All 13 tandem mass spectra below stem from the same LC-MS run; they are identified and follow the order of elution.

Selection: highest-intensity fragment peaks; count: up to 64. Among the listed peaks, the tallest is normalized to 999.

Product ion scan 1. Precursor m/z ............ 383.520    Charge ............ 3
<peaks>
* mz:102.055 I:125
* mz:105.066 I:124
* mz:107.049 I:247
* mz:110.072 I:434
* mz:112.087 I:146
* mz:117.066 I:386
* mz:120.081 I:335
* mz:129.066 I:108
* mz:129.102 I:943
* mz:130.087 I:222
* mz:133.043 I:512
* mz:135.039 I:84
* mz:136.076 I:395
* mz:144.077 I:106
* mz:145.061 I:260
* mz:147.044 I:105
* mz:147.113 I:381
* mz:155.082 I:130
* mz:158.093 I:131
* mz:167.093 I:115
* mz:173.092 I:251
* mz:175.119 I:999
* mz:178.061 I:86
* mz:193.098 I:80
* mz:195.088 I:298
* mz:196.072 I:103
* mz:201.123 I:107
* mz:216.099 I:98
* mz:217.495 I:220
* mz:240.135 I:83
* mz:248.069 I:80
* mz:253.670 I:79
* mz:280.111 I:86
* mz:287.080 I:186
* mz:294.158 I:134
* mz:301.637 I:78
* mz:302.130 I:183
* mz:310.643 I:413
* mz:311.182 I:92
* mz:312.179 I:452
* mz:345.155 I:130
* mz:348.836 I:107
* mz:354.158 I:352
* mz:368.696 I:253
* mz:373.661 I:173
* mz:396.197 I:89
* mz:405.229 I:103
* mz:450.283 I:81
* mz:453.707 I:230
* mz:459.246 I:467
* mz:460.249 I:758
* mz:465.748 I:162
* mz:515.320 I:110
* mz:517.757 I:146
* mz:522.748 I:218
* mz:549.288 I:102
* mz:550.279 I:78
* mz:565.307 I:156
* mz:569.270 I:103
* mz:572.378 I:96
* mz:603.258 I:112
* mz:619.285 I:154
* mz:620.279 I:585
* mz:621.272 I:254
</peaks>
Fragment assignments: 112.09 Imm-R-NH3, 158.09 y1-NH3+, 175.12 y1+, 396.20 y6++, 405.23 y3+, 453.71 y7++, 517.76 y8++
Proposed peptide: NKDRDDMVR (prob. 90%)
Explained intensity: 13%
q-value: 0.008
Organism: Homo sapiens
Precursor neutral mass: 1147.538 Da

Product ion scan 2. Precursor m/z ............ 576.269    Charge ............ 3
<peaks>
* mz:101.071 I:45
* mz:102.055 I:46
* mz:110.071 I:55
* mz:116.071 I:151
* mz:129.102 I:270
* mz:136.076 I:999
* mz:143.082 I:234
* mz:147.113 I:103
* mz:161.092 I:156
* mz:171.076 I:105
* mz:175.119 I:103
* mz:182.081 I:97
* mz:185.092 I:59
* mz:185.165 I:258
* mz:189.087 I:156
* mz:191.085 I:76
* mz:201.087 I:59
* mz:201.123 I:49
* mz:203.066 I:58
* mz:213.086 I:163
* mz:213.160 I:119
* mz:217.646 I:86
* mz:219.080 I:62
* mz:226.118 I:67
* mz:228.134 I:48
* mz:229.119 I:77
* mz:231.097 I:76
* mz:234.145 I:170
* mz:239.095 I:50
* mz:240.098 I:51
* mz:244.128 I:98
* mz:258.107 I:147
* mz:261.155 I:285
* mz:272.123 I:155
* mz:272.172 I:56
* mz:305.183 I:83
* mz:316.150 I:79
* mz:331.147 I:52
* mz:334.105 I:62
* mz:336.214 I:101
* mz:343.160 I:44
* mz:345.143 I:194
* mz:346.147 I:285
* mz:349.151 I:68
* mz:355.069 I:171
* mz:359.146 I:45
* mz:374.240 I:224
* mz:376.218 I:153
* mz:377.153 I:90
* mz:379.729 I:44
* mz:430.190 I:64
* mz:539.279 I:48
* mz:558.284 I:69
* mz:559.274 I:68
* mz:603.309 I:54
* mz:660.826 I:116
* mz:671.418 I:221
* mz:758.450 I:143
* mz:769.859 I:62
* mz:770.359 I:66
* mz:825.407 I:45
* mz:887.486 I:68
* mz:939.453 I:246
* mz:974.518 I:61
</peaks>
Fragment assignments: 102.06 Imm-E, 161.09 a2+, 171.08 b2-H2O+, 175.12 y1+, 189.09 b2+, 258.11 b3-H2O+, 336.21 y6++, 379.73 y7++, 603.31 y12++, 660.83 y13++, 671.42 y6+, 758.45 y7+, 769.86 y15++, 770.36 y15++ 13C, 887.49 y8+, 974.52 y9+
Proposed peptide: STSMDSGSSESPASLKR (prob. 99%)
Explained intensity: 21%
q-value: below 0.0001
Organism: Homo sapiens
Precursor neutral mass: 1725.785 Da

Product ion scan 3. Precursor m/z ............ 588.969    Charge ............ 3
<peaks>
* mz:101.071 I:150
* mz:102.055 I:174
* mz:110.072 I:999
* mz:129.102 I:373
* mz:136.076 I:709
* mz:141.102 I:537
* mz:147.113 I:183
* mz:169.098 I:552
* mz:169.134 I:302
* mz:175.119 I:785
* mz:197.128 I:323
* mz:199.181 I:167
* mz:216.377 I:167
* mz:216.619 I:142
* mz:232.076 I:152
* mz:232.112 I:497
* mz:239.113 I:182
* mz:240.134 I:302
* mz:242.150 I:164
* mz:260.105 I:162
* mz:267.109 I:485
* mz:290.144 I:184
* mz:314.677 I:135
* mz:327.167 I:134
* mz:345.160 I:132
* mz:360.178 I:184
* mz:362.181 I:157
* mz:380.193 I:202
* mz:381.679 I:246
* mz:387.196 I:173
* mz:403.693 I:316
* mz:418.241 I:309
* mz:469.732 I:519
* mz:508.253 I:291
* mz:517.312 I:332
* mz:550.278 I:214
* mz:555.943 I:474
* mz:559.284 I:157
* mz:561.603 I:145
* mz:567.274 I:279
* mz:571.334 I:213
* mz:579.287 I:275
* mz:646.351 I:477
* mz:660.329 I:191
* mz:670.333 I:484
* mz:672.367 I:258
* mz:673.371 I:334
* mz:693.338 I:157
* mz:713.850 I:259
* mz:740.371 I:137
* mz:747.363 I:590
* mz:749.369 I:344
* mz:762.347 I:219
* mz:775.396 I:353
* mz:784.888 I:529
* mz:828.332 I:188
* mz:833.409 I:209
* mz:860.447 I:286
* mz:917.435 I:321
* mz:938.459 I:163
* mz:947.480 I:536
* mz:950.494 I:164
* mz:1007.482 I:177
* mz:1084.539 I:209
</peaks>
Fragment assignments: 110.07 Imm-H, 169.13 a2+, 175.12 y1+, 197.13 b2+, 240.13 int. PAA, 290.14 y2+, 327.17 int. PAAS, 387.20 y3+, 555.94 y17+++, 559.28 y5+, 660.33 y6+, 670.33 y13++, 713.85 y14++, 747.36 y7+, 749.37 y15++, 784.89 y16++, 833.41 y17++, 860.45 y8+, 947.48 y9+, 1084.54 y10+
Proposed peptide: VPAASPSAHSISTATPDR (prob. 99%)
Explained intensity: 39%
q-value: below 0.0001
Organism: Homo sapiens
Precursor neutral mass: 1763.885 Da

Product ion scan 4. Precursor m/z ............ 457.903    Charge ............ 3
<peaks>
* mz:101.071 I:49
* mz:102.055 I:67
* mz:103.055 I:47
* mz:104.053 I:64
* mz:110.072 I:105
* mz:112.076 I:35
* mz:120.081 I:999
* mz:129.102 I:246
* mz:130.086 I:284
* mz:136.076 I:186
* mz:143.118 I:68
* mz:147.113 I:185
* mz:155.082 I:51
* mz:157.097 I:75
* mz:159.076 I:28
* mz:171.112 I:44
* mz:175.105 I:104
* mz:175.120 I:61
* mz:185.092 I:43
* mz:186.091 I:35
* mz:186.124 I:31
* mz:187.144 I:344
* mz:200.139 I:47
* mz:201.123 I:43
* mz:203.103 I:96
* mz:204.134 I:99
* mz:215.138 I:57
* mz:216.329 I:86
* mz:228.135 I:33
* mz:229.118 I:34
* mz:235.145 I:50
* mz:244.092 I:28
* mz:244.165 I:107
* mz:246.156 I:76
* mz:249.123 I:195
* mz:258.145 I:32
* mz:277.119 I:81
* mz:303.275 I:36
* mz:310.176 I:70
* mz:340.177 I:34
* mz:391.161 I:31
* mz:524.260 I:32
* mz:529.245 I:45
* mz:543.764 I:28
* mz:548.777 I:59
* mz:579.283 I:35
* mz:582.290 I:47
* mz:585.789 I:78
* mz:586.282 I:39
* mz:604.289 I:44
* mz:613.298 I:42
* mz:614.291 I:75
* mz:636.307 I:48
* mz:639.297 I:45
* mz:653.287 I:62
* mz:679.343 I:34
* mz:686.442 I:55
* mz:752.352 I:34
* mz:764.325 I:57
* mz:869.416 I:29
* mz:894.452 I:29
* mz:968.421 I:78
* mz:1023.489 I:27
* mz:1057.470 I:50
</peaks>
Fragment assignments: 101.07 Imm-Q, 102.06 Imm-E, 104.05 Imm-M, 110.07 Imm-H, 129.10 y1-H2O+, 130.09 y1-NH3+, 147.11 y1+, 187.14 a2+, 215.14 b2+, 258.15 y2-NH3+, 543.76 y9++, 579.28 y10++, 604.29 b11-H2O++, 613.30 b11++
Proposed peptide: TLATEHEALMQK (prob. 90%)
Explained intensity: 29%
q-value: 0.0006
Organism: Homo sapiens
Precursor neutral mass: 1370.687 Da

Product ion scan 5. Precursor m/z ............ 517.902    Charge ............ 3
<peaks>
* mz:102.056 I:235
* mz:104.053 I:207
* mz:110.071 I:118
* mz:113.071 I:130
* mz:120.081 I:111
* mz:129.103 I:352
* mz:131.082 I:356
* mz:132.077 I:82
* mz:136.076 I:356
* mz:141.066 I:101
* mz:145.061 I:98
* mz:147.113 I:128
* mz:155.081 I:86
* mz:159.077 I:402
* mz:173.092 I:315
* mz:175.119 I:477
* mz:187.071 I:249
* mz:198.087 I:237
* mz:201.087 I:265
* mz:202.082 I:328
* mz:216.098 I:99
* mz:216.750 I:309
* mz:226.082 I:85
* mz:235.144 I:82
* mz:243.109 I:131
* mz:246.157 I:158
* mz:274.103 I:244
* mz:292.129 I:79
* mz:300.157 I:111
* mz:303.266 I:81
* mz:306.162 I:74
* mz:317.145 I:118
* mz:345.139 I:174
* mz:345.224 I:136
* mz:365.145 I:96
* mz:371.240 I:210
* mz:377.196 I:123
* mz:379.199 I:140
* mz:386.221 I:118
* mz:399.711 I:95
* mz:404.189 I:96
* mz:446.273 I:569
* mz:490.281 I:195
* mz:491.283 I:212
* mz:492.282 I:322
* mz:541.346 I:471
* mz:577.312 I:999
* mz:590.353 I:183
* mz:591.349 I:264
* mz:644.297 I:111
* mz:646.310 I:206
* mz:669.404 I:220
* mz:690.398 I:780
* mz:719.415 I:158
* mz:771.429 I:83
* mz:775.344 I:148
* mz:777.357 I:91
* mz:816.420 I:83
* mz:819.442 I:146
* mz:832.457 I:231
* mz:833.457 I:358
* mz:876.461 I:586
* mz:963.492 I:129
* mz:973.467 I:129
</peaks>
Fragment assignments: 102.06 Imm-E, 104.05 Imm-M, 131.08 a2+, 141.07 b2-H2O+, 159.08 b2+, 175.12 y1+, 404.19 y3+, 644.30 b6+, 646.31 y5+, 775.34 b7+, 777.36 y6+
Proposed peptide: ASERAEMMELNDR (prob. 99%)
Explained intensity: 17%
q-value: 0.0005
Organism: Homo sapiens
Precursor neutral mass: 1550.684 Da

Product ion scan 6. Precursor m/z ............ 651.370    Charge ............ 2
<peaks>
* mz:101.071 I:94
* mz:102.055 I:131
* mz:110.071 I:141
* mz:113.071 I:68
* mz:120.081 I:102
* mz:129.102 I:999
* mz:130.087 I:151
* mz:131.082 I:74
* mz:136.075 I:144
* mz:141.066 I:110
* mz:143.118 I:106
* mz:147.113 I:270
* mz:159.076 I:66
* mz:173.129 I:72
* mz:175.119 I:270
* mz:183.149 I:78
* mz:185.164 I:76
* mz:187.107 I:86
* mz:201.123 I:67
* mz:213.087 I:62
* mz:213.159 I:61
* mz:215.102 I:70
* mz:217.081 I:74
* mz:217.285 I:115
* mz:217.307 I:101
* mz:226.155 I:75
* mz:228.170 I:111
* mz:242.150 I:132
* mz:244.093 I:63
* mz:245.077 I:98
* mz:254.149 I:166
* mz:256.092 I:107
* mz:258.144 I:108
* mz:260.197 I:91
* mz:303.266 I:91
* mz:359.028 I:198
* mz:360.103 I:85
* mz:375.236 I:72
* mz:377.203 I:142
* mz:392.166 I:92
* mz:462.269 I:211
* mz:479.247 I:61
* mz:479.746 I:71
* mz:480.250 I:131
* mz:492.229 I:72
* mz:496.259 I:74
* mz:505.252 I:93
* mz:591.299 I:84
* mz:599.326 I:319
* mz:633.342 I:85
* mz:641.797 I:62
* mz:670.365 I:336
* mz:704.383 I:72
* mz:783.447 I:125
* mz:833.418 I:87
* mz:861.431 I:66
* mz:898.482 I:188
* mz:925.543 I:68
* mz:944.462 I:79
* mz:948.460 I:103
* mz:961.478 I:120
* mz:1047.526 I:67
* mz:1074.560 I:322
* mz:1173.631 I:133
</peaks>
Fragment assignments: 101.07 Imm-Q, 102.06 Imm-E, 129.10 y1-H2O+, 130.09 y1-NH3+, 147.11 y1+, 228.17 b2+, 258.14 y2-H2O+, 377.20 y3+, 492.23 y4+, 591.30 y5+, 704.38 y6+, 833.42 y7+, 925.54 b8+, 944.46 y8-NH3+, 961.48 y8+, 1074.56 y9+, 1173.63 y10+
Proposed peptide: KVIQELVDTEK (prob. 99%)
Explained intensity: 37%
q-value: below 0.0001
Organism: Homo sapiens
Precursor neutral mass: 1300.725 Da

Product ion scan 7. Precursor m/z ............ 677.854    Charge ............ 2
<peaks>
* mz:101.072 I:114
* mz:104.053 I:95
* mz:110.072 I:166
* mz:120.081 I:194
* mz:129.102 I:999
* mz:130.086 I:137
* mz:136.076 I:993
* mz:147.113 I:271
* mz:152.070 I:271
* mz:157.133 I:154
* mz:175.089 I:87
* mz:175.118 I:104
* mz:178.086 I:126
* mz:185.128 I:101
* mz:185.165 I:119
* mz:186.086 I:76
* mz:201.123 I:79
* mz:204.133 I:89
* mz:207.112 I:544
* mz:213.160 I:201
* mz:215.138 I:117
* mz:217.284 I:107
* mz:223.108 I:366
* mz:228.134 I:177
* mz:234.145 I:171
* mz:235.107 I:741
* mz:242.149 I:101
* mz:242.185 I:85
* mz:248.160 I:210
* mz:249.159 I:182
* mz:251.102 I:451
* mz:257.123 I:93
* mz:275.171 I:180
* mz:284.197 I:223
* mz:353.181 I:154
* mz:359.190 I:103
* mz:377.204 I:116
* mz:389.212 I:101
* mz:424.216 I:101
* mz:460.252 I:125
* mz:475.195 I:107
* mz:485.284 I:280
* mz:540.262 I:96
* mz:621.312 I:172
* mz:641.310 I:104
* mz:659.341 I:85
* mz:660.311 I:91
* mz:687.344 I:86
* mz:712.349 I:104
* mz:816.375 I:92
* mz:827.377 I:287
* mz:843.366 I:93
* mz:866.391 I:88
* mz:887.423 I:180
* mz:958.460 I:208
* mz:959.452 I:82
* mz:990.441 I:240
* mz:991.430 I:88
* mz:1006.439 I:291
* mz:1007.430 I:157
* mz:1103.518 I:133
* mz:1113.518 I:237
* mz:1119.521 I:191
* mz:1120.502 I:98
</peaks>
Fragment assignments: 101.07 Imm-Q, 120.08 Imm-F, 129.10 y1-H2O+, 130.09 y1-NH3+, 147.11 y1+, 234.15 y2+, 242.19 b2+, 621.31 y10++, 1113.52 y9+
Proposed peptide: IKEDNFFQVSK (prob. 90%)
Explained intensity: 19%
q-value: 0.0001
Organism: Homo sapiens
Precursor neutral mass: 1353.693 Da
Probably co-isolated: VLALAAESDPNVR [z=2] - 175.12 y1+, 213.16 b2+, 284.20 b3+, 485.28 y4+, 687.34 y6+, 887.42 y8+, 958.46 y9+

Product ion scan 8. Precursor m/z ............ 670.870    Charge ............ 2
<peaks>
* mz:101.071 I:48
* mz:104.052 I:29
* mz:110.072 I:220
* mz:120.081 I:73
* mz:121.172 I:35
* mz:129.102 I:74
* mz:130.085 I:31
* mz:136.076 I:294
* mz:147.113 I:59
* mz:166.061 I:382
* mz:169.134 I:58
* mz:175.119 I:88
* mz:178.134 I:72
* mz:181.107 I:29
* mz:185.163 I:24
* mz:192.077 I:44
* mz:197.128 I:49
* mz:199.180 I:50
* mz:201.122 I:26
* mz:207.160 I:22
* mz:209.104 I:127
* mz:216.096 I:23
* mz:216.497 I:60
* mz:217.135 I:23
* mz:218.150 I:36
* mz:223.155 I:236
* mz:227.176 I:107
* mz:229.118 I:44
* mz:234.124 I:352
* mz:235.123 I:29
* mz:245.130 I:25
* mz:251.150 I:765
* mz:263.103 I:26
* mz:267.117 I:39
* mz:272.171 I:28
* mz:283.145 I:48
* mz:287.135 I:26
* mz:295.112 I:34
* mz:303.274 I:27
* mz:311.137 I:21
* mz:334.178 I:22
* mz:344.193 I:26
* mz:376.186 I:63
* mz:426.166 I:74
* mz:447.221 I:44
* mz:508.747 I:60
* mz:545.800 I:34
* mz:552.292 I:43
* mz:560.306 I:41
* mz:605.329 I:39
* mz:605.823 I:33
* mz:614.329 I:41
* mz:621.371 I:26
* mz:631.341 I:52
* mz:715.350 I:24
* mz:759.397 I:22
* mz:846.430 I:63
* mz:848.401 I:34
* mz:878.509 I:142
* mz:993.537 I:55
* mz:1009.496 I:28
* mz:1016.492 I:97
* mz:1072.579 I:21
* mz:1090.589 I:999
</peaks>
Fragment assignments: 110.07 Imm-H, 136.08 Imm-Y, 175.12 y1+, 201.12 int. TV, 223.16 a2+, 251.15 b2+, 334.18 int. LYG, 545.80 y10++, 605.33 y11-H2O++, 614.33 y11++, 621.37 y5+, 878.51 y8+, 993.54 y9+, 1072.58 y10-H2O+, 1090.59 y10+
Proposed peptide: LHPDGTVLYGLR (prob. 99%)
Explained intensity: 51%
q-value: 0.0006
Precursor neutral mass: 1339.725 Da

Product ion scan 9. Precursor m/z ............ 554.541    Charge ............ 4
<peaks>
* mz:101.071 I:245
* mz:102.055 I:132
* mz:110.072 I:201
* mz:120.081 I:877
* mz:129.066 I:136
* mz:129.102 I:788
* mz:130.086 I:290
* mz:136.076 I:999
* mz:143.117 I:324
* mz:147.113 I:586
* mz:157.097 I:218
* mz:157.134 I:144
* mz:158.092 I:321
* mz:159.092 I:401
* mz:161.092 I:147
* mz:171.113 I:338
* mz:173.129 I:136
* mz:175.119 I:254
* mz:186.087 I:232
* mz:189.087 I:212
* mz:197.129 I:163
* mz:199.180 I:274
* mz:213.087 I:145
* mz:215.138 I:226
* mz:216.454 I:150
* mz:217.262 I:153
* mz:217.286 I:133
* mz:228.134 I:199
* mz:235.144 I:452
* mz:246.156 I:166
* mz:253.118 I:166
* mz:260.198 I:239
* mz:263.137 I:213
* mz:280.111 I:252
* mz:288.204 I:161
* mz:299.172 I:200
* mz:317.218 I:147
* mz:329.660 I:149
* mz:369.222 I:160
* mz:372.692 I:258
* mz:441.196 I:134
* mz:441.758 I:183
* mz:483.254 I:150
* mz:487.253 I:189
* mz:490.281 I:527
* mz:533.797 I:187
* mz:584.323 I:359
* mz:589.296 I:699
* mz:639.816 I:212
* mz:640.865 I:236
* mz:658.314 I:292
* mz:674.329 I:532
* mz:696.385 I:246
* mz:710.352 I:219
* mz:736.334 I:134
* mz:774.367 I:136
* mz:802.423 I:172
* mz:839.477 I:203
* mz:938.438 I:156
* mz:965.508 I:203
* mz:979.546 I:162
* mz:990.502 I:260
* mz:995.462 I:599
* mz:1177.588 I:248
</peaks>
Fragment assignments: 101.07 Imm-Q, 102.06 Imm-E, 110.07 Imm-H, 129.10 y1-H2O+, 130.09 y1-NH3+, 136.08 Imm-Y, 147.11 y1+, 159.09 Imm-W, 235.14 a2+, 260.20 y2+, 263.14 b2+, 441.76 y7++, 490.28 y8++, 533.80 y9++, 584.32 y10++, 640.87 y11++, 696.39 y12-NH3++, 736.33 b6+, 979.55 y8+
Proposed peptide: VYWETGAQITSPHDKEILK (prob. 99%)
Explained intensity: 38%
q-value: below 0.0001
Organism: Homo sapiens
Precursor neutral mass: 2214.135 Da

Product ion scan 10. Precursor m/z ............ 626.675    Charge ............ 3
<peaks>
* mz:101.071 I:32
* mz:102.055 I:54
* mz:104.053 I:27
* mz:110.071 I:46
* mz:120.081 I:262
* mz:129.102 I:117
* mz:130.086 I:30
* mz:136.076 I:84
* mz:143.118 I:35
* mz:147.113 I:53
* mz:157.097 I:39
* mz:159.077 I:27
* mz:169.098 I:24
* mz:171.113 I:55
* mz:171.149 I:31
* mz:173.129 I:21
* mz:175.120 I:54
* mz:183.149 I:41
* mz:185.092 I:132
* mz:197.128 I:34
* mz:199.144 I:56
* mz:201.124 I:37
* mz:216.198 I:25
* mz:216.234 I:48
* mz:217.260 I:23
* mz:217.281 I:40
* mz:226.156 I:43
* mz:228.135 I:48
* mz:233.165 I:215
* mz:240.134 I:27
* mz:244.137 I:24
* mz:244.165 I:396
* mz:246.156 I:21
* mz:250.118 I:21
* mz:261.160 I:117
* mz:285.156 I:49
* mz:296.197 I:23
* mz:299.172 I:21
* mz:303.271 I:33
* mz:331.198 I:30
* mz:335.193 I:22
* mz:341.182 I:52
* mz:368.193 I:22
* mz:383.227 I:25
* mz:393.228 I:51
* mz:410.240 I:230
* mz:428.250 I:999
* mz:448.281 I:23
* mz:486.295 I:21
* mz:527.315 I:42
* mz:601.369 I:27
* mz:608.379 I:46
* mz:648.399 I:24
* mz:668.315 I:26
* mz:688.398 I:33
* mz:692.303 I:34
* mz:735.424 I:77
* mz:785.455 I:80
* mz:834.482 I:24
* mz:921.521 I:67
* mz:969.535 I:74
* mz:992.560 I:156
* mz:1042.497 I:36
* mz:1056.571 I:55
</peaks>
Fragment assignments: 101.07 Imm-Q, 102.06 Imm-E, 143.12 a2+, 171.11 b2+, 175.12 y1+, 228.14 b3+, 299.17 b4+, 393.23 y7++, 601.37 y5+, 688.40 y6+, 785.46 y7+, 969.54 y9+, 1056.57 y10+
Proposed peptide: LGGAPAAQGVSPSPSAILER (prob. 90%)
Explained intensity: 13%
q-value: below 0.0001
Organism: Homo sapiens
Precursor neutral mass: 1877.003 Da

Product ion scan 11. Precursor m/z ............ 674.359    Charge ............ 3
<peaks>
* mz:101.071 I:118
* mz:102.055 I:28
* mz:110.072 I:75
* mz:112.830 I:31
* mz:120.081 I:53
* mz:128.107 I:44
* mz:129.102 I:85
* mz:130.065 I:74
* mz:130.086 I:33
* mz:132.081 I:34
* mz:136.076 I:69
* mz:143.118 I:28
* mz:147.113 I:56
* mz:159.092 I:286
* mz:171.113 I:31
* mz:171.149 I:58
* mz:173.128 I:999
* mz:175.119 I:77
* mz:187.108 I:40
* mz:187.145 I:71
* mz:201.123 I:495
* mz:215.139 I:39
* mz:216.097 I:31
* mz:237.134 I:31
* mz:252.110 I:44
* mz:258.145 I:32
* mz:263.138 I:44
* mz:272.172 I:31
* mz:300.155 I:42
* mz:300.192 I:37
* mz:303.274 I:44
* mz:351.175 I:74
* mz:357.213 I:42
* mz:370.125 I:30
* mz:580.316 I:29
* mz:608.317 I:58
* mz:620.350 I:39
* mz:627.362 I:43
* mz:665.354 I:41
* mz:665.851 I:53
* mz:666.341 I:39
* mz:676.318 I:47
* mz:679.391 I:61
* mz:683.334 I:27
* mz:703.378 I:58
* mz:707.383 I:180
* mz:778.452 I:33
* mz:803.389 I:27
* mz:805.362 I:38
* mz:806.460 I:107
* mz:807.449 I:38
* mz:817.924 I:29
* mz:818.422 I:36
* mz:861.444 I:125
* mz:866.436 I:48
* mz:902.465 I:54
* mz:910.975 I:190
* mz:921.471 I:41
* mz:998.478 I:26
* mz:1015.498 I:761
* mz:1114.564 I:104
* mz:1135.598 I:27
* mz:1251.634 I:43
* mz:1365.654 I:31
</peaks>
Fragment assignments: 101.07 Imm-Q, 102.06 Imm-E, 110.07 Imm-H, 143.12 int. GL-CO, 171.11 int. GL, 173.13 a2+, 175.12 y1+, 187.11 int. VS, 201.12 b2+, 237.13 int. HV, 252.11 int. NH, 258.15 int. SGL, 300.19 b3+, 351.18 int. VNH, 357.21 int. VSGL, 676.32 y5+, 683.33 y11++, 805.36 y6+, 817.92 y14++, 818.42 y14++ 13C, 861.44 y15++, 902.47 y16-NH3++, 910.98 y16++, 998.48 y8-NH3+, 1015.50 y8+, 1114.56 y9+, 1251.63 y10+, 1365.65 y11+
Proposed peptide: TVVSGLVNHVPLEQMQNR (prob. 99%)
Explained intensity: 64%
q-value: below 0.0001
Organism: Homo sapiens
Precursor neutral mass: 2020.055 Da

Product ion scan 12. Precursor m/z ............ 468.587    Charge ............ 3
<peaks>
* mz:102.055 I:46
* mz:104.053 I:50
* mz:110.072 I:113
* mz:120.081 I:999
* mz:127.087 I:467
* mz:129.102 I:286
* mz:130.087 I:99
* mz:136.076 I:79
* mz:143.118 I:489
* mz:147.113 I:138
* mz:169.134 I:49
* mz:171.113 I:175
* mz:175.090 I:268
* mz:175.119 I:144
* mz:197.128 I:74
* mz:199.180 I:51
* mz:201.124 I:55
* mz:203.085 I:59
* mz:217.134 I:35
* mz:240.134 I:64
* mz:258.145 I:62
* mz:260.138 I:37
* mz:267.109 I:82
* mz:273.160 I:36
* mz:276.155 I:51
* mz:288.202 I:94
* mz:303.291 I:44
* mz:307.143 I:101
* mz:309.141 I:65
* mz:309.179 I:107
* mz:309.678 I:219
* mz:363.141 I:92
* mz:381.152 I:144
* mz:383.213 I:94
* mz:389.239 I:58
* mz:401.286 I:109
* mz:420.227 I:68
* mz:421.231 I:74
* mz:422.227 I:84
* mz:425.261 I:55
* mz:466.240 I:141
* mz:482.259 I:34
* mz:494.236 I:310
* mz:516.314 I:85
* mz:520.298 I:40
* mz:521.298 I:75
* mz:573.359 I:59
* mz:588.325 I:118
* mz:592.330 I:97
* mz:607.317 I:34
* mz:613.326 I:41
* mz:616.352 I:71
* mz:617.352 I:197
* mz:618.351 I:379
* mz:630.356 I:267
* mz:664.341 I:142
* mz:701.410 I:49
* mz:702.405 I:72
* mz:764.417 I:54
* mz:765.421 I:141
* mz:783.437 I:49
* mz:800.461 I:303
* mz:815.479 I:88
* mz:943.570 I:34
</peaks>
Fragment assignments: 102.06 Imm-E, 104.05 Imm-M, 129.10 y1-H2O+, 130.09 y1-NH3+, 147.11 y1+, 175.09 a2+, 203.09 b2+, 258.15 y2-H2O+, 276.16 y2+, 389.24 y3+, 573.36 y5+, 592.33 y10-H2O++, 702.41 y6+, 815.48 y7+, 943.57 y8+
Proposed peptide: AMEEKLEALLEK (prob. 90%)
Explained intensity: 18%
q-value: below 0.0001
Organism: Homo sapiens
Precursor neutral mass: 1402.739 Da

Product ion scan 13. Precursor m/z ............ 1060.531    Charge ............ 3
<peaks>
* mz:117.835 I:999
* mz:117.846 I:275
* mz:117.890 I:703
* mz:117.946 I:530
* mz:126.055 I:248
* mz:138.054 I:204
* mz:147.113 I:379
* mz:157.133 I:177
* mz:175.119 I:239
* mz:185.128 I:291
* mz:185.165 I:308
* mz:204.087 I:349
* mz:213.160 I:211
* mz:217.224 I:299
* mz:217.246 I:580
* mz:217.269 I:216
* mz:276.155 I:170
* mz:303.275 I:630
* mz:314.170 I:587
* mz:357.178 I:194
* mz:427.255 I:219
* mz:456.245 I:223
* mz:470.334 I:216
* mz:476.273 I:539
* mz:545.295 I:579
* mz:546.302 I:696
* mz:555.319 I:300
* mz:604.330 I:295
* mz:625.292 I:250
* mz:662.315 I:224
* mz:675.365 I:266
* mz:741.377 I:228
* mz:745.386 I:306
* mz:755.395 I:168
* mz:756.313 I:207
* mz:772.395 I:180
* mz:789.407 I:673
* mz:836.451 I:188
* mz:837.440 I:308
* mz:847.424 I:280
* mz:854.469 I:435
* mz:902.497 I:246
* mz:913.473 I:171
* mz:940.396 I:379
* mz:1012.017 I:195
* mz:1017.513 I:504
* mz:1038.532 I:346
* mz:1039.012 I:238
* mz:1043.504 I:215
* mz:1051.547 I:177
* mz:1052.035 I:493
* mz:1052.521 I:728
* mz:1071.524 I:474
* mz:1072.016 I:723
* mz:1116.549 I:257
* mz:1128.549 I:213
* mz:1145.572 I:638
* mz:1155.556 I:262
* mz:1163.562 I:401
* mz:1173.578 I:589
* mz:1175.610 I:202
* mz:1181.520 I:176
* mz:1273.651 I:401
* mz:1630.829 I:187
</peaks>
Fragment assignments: 147.11 y1+, 185.17 a2+, 213.16 b2+, 276.16 y2+, 357.18 int. LEN, 456.25 b4+, 476.27 y4+, 555.32 b5+, 604.33 y5+, 675.37 y6+, 741.38 b7+, 772.40 y7-NH3+, 789.41 y7+, 836.45 b8-H2O+, 837.44 b8-NH3+, 854.47 b8+, 902.50 y8+, 1017.51 y9+, 1038.53 b10+, 1071.52 y20++, 1128.55 y10-NH3+, 1145.57 y10+, 1163.56 y22++, 1175.61 b12-NH3+, 1273.65 y11+
Proposed peptide: VLENVEGLPSPGSQAAEDLQQDINAQSLEK (prob. 99%)
Explained intensity: 37%
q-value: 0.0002
Organism: Homo sapiens
Precursor neutral mass: 3178.571 Da

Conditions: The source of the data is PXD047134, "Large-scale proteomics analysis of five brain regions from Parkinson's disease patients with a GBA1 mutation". The sample was sourced from Homo sapiens. Sample details: material: brain tissue; clinical group: control. Peptides were produced with trypsin as the protease. Fragmentation by HCD; spectra measured on Q Exactive HF.